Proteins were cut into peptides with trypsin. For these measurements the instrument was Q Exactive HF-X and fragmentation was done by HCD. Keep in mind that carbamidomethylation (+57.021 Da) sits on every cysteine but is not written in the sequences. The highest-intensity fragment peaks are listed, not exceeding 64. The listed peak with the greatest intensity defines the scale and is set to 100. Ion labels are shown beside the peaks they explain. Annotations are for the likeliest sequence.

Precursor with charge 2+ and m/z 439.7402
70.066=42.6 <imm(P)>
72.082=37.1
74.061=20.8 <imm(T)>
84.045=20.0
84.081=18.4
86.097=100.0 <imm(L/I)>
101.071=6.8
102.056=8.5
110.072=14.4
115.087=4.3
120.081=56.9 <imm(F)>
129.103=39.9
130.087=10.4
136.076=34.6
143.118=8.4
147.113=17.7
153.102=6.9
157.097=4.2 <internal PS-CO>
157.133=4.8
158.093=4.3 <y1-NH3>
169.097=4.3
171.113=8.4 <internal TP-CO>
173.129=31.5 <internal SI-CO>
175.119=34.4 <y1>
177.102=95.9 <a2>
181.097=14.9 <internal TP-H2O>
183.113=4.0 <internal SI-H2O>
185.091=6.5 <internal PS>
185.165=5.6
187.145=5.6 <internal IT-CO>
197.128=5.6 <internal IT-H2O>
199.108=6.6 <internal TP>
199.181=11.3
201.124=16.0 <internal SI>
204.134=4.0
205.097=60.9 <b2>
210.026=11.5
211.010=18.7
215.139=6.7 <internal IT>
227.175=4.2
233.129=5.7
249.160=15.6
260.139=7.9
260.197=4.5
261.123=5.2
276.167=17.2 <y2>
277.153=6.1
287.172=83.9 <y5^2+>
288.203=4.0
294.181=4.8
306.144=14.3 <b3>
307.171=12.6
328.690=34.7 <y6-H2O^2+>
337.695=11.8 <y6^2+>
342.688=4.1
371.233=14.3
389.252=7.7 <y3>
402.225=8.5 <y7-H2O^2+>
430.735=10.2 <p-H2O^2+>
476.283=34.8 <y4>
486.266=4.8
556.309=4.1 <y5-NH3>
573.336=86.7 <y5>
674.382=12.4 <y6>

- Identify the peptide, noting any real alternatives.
    GFTPSITR | 99%

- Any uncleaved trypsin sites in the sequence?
  None were missed.

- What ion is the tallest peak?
  The annotation at m/z 86.097 is imm(L/I), which stands for the immonium ion of leucine or isoleucine.

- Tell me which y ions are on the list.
  y1, y2, y3, y4, y5 and y6.

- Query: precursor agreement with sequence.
  The theoretical value, m/z 439.7402, yields a relative error of +0.1 ppm.